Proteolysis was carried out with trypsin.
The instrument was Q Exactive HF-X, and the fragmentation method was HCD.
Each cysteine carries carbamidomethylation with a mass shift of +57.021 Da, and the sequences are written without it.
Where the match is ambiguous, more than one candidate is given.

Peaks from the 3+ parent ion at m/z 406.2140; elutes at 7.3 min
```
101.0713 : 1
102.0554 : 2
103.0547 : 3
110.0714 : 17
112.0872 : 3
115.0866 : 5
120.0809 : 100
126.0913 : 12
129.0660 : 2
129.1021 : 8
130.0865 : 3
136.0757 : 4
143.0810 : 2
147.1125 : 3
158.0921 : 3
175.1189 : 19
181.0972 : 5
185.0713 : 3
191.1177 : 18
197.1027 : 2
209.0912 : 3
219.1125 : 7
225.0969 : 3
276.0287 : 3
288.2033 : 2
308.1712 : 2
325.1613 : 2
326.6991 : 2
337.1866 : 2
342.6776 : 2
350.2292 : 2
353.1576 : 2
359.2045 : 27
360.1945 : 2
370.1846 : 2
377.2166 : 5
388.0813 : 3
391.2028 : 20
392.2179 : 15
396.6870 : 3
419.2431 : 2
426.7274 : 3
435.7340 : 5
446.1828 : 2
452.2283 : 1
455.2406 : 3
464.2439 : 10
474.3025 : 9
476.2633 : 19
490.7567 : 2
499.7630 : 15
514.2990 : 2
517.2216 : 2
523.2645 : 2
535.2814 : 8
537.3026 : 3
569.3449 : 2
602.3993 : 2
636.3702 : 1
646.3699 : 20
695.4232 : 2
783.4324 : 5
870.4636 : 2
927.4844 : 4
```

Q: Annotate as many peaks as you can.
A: 175.1189 y1; 288.2033 y2; 419.2431 y3; 476.2633 y4; 646.3699 y5; 783.4324 y6; 392.2179 y6^2; 870.4636 y7; 435.7340 y7^2; 927.4844 y8; 464.2439 y8^2; 499.7630 y9^2; 535.2814 y10^2; 219.1125 b2; 158.0921 y1-NH3; 426.7274 y7-H2O^2; 455.2406 y8-H2O^2; 490.7567 y9-H2O^2; 191.1177 a2; 101.0713 int(AG-CO); 115.0866 int(AA-CO); 129.0660 int(AG); 143.0810 int(AA); 197.1027 int(SH-CO); 225.0969 int(SH); 308.1712 int(HK[Acetyl]); 353.1576 int(AGSH); 452.2283 int(GSHK[Acetyl]); 110.0714 H immonium; 112.0872 R-NH3 immonium; 120.0809 F immonium; 126.0913 K(ac)-NH3 immonium

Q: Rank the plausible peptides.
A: FAAGSHK[Acetyl]GMIR (prob. 0.99)

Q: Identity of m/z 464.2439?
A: Assignment for m/z 464.2439: y8^2, i.e. the last 8 residues (GSHKGMIR), charge 2+.

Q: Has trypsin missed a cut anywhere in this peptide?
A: No missed cleavages.